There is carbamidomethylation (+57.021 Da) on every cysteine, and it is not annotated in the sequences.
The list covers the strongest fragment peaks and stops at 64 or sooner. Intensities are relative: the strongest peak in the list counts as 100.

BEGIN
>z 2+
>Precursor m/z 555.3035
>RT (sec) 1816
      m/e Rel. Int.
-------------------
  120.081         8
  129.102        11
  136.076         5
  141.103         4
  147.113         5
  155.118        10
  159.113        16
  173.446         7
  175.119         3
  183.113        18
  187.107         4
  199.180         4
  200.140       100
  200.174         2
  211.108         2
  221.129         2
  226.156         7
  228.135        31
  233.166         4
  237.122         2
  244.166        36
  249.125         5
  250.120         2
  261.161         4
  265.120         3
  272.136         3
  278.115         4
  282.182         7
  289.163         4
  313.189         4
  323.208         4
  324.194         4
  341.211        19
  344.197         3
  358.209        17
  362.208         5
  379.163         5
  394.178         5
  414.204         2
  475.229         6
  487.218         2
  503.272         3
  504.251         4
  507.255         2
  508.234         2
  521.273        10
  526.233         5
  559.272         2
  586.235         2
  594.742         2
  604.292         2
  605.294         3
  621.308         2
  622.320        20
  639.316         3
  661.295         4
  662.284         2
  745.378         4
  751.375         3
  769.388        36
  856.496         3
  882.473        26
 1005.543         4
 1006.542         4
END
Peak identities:
- 120.081: immonium F
- 129.102: y1-18
- 136.076: immonium Y
- 147.113: y1
- 200.140: a2
- 211.108: b2-17
- 221.129: int FT-28
- 226.156: y2-18
- 228.135: b2
- 233.166: int LF-28
- 237.122: int TY-28
- 244.166: y2
- 249.125: int FT
- 250.120: int YN-28
- 261.161: int LF
- 265.120: int TY
- 278.115: int YN
- 323.208: b3-18
- 324.194: b3-17
- 344.197: int LFT-18
- 358.209: y3
- 362.208: int LFT
- 379.163: int TYN
- 504.251: y4-17
- 521.273: y4
- 526.233: int FTYN
- 605.294: y5-17
- 622.320: y5
- 751.375: y6-18
- 769.388: y6
- 882.473: y7
Top candidate: NLLFTYNPK
Match probability: 99%
Not ruled out: -
Mods: none; Formula: C53H80N12O14; Error: +0.7 ppm; Backbone bonds with an ion: 7 of 8; Species: Fusobacterium nucleatum; Observed mass: 1108.592 Da

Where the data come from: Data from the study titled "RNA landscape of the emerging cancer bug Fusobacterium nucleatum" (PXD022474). Source species: Fusobacterium nucleatum subsp. nucleatum ATCC 23726. The sample: strain: ATCC 23726. Protease: trypsin. Spectra from Orbitrap Fusion, fragmentation method HCD.